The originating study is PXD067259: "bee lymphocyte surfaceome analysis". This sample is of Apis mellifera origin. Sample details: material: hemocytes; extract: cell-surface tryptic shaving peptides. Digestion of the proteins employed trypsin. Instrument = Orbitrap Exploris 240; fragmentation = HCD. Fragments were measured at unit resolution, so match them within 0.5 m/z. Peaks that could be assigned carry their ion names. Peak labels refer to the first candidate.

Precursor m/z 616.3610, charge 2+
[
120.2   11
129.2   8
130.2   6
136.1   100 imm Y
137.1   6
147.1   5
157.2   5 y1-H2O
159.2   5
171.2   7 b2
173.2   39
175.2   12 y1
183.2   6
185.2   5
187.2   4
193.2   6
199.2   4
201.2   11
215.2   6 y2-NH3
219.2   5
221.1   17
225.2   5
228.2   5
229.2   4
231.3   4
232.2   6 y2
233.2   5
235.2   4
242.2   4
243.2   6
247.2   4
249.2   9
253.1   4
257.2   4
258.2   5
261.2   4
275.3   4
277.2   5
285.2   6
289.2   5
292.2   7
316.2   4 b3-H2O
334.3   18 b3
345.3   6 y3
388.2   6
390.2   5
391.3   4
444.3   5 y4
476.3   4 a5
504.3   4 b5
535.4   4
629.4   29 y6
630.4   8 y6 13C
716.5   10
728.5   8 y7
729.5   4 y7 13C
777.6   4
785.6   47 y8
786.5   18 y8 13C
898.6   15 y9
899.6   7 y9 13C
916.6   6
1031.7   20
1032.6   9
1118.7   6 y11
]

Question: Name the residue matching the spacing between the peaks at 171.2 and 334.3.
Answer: The separation is 163.1, consistent with tyrosine (Y) at residue mass 163.1.

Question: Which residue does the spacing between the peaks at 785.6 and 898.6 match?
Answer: Spacing 113.0 -> leucine or isoleucine (L/I), residue mass 113.1.

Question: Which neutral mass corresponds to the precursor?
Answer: Computed: 1230.707 Da. Method: (m/z − 1.00728) × 2.

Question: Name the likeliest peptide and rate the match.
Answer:
  LGYLGVGQVIGR (confidence 99%)